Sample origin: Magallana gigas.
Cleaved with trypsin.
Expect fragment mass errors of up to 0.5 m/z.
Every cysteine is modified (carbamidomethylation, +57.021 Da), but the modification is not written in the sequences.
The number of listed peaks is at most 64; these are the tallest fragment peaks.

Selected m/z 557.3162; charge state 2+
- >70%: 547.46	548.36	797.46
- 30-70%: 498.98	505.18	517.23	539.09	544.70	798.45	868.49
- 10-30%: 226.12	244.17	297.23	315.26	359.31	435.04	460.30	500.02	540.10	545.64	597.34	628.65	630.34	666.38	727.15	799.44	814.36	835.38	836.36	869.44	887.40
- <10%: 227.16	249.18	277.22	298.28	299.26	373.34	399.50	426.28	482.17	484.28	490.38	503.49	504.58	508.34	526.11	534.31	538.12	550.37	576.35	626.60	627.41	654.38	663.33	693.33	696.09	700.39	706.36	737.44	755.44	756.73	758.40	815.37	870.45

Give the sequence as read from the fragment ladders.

Converting the precursor at m/z 557.3162 (2+) to neutral mass gives 1112.618 Da.

Here is the y series, read from the C-terminus and starting from water plus a proton (19.018):
y(n) 359.31: +340.29 = a stretch of undetermined residues
y(n) 460.30: +100.99 = T
y(n) 517.23: +56.93 = G
y(n) 630.34: +113.11 = L/I
y(n) 758.40: +128.06 = K/Q
y(n) 887.40: +129.00 = E
From the last y ion to the intact peptide (MH+): 226.23 = a gap that may be E + P, or L/I + L/I (this step gives no order)

From the N-terminus, the b series, with one proton (1.007) as its origin:
b(n) 484.28: +483.27 = a stretch of undetermined residues
b(n) 597.34: +113.06 = L/I
b(n) 654.38: +57.04 = G
b(n) 755.44: +101.06 = T
Between the last b ion and the whole peptide (MH+ - H2O): 340.17 = a stretch of undetermined residues

What the steps support is (226.23 Da)E(K/Q)LGT(340.29 Da); they leave the rest open. Mass does not tell L from I, so L stands for either.

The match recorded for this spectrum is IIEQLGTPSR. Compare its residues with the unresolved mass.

Gap 226.23 -> II (226.168)
Gap 340.29 -> PSR (340.186)
The peptide's calculated mass is 1112.619 Da.

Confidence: 99%
Assigned peaks: 244.17 (y2-H2O); 359.31 (y3); 460.30 (y4); 484.28 (b4); 517.23 (y5); 548.36 (parent-H2O^2+); 597.34 (b5); 630.34 (y6); 654.38 (b6); 737.44 (b7-H2O); 755.44 (b7); 758.40 (y7); 835.38 (b8-NH3); 836.36 (b8-NH3 13C); 887.40 (y8)